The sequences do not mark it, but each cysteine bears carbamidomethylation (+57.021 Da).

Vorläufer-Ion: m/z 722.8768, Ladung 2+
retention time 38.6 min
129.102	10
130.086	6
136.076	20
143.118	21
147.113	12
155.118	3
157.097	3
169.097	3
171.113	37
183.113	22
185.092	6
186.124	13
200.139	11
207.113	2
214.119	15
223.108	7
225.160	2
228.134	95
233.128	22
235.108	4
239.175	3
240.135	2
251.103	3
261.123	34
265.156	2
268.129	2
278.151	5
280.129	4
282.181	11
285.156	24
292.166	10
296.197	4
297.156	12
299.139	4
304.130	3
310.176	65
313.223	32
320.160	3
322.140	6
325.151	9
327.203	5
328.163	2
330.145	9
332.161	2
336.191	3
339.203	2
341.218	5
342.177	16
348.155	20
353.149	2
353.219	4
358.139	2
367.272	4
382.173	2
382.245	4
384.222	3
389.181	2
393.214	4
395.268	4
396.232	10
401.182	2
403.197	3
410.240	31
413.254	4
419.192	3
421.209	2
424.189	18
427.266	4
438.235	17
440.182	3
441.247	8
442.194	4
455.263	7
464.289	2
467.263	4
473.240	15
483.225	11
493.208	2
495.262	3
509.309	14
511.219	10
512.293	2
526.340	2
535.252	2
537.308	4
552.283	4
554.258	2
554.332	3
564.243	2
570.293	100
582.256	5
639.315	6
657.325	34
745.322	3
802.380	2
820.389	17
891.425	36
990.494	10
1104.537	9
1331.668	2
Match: LGGLNVAYSPYYK - 99%
Elemental formula: C69H101N15O19
Error: -0.5 ppm
Intensity explained: 77%
Bonds covered: 12 of 12
Observed mass: 1443.739 Da
Annotated peaks: 147.113 y1 | 310.176 y2 | 473.240 y3 | 570.293 y4 | 657.325 y5 | 820.389 y6 | 891.425 y7 | 990.494 y8 | 1104.537 y9 | 1331.668 y12 | 171.113 b2 | 228.134 b3 | 341.218 b4 | 455.263 b5 | 554.332 b6 | 129.102 y1-H2O | 130.086 y1-NH3 | 292.166 y2-H2O | 552.283 y4-H2O | 639.315 y5-H2O | 802.380 y6-H2O | 438.235 b5-NH3 | 537.308 b6-NH3 | 143.118 a2 | 200.139 a3 | 313.223 a4 | 427.266 a5 | 157.097 internal SP-CO | 185.092 internal SP | 186.124 internal NV-CO | 207.113 internal AY-CO | 214.119 internal NV | 223.108 internal YS-CO | 233.128 internal PY-CO | 235.108 internal AY | 251.103 internal YS | 261.123 internal PY | 285.156 internal GLN | 304.130 internal AYS-H2O | 322.140 internal AYS | 327.203 internal LNV | 330.145 internal YSP-H2O | 342.177 internal GGLN | 348.155 internal YSP | 384.222 internal GLNV | 419.192 internal AYSP | 421.209 internal VAYS | 424.189 internal PYY | 511.219 internal YSPY | 136.076 imm. Y

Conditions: Sample conditions: run type: standard. Fragment ions were generated by HCD. The peptides are synthetic standards.